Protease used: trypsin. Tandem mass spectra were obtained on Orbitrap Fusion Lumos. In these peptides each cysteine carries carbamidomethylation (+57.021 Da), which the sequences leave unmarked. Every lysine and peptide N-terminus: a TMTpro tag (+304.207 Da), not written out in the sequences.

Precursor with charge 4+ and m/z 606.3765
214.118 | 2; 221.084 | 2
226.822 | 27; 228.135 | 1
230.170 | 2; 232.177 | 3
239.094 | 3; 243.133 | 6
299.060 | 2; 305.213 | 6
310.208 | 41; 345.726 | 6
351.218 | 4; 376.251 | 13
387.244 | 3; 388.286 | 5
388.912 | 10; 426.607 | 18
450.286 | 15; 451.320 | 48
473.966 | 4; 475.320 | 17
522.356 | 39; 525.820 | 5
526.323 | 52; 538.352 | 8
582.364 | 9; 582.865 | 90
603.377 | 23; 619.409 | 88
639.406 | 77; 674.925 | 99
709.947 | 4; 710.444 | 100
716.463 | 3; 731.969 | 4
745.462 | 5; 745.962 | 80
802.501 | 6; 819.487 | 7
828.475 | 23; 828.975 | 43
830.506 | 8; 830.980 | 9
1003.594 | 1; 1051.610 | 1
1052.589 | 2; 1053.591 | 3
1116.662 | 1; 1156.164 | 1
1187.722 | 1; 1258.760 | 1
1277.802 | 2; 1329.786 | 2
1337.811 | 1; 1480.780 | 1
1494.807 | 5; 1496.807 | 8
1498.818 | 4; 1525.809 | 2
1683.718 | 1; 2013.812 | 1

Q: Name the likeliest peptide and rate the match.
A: KQADLLAAALEAPAK (prob. 0.99)

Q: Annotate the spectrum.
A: 710.444 (b8++), 674.925 (b7++), 582.865 (b5++), 619.409 (y3+), 745.962 (b9++), 639.406 (b6++), 526.323 (b4++), 451.320 (y1+), 310.208 (y3++), 522.356 (y2+), 819.487 (y5+), 305.213 (intact tag), 345.726 (y4++), 802.501 (b10++), 243.133 (internal LE), 214.118 (internal AAA), 1277.802 (b6+), 1258.760 (y10+)

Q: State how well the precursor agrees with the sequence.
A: The error is -0.3 ppm relative to the theoretical m/z of 606.3767.